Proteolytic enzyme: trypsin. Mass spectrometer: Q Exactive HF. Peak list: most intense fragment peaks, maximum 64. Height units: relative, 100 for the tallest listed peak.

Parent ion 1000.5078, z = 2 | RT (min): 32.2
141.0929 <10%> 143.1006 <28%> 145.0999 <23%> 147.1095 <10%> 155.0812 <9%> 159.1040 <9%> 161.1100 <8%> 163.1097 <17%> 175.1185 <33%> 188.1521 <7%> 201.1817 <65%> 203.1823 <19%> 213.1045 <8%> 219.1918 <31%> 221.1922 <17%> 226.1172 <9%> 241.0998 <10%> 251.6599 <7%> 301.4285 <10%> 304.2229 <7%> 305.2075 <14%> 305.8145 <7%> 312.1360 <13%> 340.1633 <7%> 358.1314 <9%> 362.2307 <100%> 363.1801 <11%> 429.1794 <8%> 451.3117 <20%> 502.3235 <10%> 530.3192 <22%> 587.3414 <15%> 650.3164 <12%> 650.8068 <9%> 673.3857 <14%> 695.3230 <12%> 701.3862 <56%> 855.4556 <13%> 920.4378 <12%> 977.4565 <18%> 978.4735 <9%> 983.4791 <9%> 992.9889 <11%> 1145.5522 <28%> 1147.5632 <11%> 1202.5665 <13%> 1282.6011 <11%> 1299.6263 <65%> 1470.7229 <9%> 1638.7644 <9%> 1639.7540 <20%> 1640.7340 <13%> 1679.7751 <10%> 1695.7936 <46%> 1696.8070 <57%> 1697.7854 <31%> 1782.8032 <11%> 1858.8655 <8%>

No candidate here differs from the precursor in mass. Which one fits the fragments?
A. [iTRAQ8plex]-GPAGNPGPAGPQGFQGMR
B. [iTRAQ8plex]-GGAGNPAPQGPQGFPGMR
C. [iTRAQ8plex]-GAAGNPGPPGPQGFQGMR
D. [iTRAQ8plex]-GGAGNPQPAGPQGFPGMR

Which one? A, [iTRAQ8plex]-GPAGNPGPAGPQGFQGMR. b and y ion matches: 15 for A, 4 for B, 7 for C and 4 for D.

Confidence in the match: 0.99
Fragment ions:
- 175.1185: y1
- 363.1801: y3
- 695.3230: y6
- 920.4378: y8
- 977.4565: y9
- 1145.5522: y11
- 1202.5665: y12
- 1299.6263: y13
- 650.3164: y13++
- 1638.7644: y17
- 362.2307: b1
- 530.3192: b3
- 587.3414: b4
- 701.3862: b5
- 855.4556: b7
- 1282.6011: y13-NH3
- 502.3235: a3
- 673.3857: a5
- 155.0812: int. PG
- 226.1172: int. PQ